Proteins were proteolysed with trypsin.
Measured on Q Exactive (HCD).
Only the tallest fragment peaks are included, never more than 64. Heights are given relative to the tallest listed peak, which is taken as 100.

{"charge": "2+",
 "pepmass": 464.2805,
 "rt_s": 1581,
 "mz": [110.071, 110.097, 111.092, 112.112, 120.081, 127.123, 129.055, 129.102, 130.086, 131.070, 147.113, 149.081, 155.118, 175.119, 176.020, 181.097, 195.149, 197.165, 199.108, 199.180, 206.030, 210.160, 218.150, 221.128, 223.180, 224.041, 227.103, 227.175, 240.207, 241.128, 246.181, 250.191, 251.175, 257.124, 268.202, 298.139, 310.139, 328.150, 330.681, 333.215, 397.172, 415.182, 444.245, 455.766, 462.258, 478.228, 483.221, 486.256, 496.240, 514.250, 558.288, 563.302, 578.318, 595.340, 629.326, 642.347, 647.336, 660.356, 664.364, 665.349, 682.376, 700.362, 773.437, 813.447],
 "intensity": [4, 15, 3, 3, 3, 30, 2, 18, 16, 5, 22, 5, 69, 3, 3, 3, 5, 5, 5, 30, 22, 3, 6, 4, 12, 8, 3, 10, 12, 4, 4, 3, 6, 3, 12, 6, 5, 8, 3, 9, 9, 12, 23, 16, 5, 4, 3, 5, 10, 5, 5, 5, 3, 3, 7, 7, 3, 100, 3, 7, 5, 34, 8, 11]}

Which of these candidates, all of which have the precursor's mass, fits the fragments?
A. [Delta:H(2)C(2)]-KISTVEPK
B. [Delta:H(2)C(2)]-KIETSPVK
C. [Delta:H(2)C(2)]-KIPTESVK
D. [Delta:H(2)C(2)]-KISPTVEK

Result: C, [Delta:H(2)C(2)]-KIPTESVK. Number of matched b and y ions: 6 for A, 8 for B, 12 for C and 6 for D.

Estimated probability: 0.90
Ions assigned:
  127.123 a(1)
  129.102 y(1)-H2O
  130.086 y(1)-NH3
  147.113 y(1)
  155.118 b(1)
  181.097 int. PT-H2O
  199.108 int. PT
  240.207 a(2)
  246.181 y(2)
  250.191 b(2)-H2O
  251.175 b(2)-NH3
  268.202 b(2)
  310.139 int. PTE-H2O
  328.150 int. PTE
  330.681 y(6)++
  333.215 y(3)
  415.182 int. PTES
  444.245 y(4)-H2O
  455.766 precursor-NH3++
  462.258 y(4)
  514.250 int. PTESV
  563.302 y(5)
  578.318 b(5)-NH3
  595.340 b(5)
  642.347 y(6)-H2O
  660.356 y(6)
  664.364 b(6)-H2O
  665.349 b(6)-NH3
  682.376 b(6)
  773.437 y(7)